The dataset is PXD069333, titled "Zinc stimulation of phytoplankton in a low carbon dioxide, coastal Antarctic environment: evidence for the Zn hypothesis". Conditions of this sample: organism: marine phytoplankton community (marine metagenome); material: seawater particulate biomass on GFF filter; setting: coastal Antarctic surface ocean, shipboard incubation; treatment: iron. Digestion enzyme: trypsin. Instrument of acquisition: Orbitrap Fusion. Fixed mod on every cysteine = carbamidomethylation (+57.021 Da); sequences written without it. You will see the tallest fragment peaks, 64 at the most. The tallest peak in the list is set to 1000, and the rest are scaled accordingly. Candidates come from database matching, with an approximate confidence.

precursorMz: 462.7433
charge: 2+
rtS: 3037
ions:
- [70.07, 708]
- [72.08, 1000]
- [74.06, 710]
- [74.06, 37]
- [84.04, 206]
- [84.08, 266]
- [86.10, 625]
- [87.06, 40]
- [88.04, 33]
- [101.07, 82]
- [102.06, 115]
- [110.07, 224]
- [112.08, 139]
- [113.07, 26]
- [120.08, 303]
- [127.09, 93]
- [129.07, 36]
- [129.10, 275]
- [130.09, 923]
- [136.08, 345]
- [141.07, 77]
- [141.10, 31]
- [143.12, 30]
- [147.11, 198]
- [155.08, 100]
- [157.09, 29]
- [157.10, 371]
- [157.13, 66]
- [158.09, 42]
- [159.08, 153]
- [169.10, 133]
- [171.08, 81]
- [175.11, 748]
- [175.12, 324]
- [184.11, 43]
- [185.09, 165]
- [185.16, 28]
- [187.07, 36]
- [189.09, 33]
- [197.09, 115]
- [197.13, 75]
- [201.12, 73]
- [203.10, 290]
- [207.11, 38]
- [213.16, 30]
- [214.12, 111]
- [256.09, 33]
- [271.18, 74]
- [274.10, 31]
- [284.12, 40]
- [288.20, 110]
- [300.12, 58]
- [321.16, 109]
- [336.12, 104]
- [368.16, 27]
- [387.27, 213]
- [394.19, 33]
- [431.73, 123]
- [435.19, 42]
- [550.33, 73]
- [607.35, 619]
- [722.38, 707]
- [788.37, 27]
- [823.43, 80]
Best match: TTDGYVLR - 0.90
Mods: none; Molecular formula: C40H65N11O14; Theoretical neutral mass: 923.4712 Da; Neutral mass: 923.472 Da; Residues the ladder does not order: none
Peaks accounted for: V immonium at 72.08; a1 at 74.06; L/I immonium at 86.10; D immonium at 88.04; Y immonium at 136.08; y1-NH3 at 158.09; a2 at 175.11; y1 at 175.12; b2-H2O at 185.09; VL-CO internal at 185.16; b2 at 203.10; VL internal at 213.16; TDG-H2O internal at 256.09; y2-NH3 at 271.18; TDG internal at 274.10; y2 at 288.20; b3-H2O at 300.12; DGY internal at 336.12; y3 at 387.27; DGYV internal at 435.19; y4 at 550.33; y5 at 607.35; y6 at 722.38; y7 at 823.43